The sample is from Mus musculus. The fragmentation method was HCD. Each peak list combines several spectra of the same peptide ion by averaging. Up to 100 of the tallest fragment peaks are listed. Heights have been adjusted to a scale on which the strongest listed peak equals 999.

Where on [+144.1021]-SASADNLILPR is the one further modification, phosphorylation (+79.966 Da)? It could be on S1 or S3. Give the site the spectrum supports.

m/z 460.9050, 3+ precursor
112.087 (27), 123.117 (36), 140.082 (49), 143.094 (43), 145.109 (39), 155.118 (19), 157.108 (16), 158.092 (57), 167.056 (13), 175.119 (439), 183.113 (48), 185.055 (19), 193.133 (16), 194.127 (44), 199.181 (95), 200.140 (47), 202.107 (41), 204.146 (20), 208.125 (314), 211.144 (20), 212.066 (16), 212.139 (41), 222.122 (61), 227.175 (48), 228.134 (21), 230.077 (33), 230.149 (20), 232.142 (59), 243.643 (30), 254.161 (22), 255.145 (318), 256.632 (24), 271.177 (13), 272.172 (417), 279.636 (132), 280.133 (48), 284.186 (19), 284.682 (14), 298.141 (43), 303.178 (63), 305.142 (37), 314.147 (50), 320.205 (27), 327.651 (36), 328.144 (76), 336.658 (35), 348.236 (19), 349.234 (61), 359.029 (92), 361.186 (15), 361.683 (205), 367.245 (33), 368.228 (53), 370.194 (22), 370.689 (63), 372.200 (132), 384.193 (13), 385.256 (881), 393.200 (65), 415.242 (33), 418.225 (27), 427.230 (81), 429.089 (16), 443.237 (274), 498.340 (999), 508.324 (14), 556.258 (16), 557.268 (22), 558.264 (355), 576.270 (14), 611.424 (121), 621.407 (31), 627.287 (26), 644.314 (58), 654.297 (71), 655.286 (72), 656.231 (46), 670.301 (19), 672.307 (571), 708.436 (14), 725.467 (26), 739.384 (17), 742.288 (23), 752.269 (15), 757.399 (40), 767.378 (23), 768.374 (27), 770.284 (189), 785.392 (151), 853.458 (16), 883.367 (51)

Assigned site S3: [+144.1021]-SAS[+79.9663]ADNLILPR. What is seen for b1+ at 232.142 and b2+ at 303.178 fits S3 and does not fit S1.

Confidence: 0.99
Fragment assignments: y1+ (175.12) | y2+ (272.17) | y3+ (385.26) | y3++ (193.13) | y4+ (498.34) | y5+ (611.42) | y6+ (725.47) | b1+ (232.14) | b2+ (303.18) | b6+ (770.28) | b7+ (883.37) | y1-H2O+ (157.11) | y1-NH3+ (158.09) | y2-H2O+ (254.16) | y2-NH3+ (255.15) | y3-H2O+ (367.25) | y3-NH3+ (368.23) | y6-NH3+ (708.44) | b3-H3PO4+ (372.20) | b4-H3PO4+ (443.24) | b5-H3PO4+ (558.26) | b6-H3PO4+ (672.31) | b6-H2O+ (752.27) | b7-H3PO4+ (785.39) | a1+ (204.15) | a6+ (742.29) | LI-CO internal (199.18) | NL-CO internal (200.14) | LP internal (211.14) | LI internal (227.18) | NL internal (228.13) | DN internal (230.08) | Imm-R-NH3 (112.09) | tag ion (145.11)